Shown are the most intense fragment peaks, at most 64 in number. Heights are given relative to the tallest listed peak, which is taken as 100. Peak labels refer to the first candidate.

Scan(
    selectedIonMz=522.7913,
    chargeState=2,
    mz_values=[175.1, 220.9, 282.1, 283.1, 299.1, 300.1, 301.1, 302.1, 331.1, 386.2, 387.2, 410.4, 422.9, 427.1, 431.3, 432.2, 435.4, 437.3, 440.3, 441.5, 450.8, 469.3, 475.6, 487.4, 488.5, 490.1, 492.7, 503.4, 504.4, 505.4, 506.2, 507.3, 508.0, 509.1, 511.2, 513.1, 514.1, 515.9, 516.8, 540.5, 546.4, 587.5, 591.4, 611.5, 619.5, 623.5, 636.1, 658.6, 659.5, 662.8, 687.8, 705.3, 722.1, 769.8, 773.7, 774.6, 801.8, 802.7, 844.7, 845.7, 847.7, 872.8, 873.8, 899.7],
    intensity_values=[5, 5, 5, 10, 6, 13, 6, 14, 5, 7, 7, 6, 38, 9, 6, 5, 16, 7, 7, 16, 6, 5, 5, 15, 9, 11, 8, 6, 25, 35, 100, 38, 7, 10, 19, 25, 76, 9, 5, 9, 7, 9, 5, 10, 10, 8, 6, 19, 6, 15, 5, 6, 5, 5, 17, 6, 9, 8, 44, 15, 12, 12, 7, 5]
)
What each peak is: y6 (658.6), y7 +W (844.7), y7^2 (422.9), precursor-H2O^2 (514.1), y6 M+1 (659.5), y7 M+1 (845.7)
Possible sequences:
#1 SLWTELAPK | fair, 80%

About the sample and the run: Source organism: Selaginella moellendorffii. Experimental condition: run type: fraction series; material: green tissue; extract: native protein extract, size exclusion chromatography; fraction: SEC fraction 03. Enzyme: trypsin. Instrument of acquisition: Orbitrap Fusion Lumos. Expect fragment mass errors of up to 0.5 m/z.